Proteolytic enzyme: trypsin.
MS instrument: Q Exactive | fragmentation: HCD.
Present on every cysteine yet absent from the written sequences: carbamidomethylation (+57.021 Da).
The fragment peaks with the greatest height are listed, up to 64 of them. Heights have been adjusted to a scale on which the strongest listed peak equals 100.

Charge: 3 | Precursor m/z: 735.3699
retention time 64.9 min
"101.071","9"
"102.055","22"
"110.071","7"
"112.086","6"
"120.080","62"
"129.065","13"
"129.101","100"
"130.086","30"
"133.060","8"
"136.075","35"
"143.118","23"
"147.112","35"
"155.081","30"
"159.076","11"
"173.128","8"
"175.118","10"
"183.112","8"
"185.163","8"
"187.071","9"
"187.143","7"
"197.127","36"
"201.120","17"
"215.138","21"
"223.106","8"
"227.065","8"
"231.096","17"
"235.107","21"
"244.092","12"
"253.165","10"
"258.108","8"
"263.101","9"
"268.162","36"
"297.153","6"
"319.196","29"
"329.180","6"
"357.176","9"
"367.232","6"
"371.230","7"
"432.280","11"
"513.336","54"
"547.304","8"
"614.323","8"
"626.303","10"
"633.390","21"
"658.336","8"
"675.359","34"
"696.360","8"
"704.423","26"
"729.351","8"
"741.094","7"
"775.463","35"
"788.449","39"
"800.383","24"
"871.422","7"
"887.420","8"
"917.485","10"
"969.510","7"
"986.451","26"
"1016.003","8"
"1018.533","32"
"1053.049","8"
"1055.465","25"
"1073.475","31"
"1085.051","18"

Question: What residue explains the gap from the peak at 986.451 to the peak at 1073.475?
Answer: The interval measures 87.024 and matches serine (S), residue mass 87.032.

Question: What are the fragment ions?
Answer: 101.071 [immonium Q], 102.055 [immonium E], 112.086 [immonium R-NH3], 129.101 [y1-H2O], 130.086 [y1-NH3], 147.112 [y1], 159.076 [a2], 187.071 [b2], 201.120 [y2-NH3], 258.108 [b3], 319.196 [y3], 329.180 [y6-H2O(2+)], 357.176 [int IQD], 432.280 [y4], 547.304 [y5], 658.336 [y6-NH3], 675.359 [y6], 729.351 [b7], 788.449 [y7], 800.383 [b8], 871.422 [b9], 917.485 [y8], 986.451 [b10], 1018.533 [y9], 1055.465 [b11-H2O], 1073.475 [b11]

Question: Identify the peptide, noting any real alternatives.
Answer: GEADRLSAADSLTEIQDITAK
Confidence: 99%
Lower-ranked matches: none found

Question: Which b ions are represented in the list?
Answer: b2, b3, b7, b8, b9, b10 and b11.

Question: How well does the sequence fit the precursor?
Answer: Error -4.1 ppm vs. calculated m/z 735.3729.

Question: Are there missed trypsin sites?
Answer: Missed sites: 1, after R5.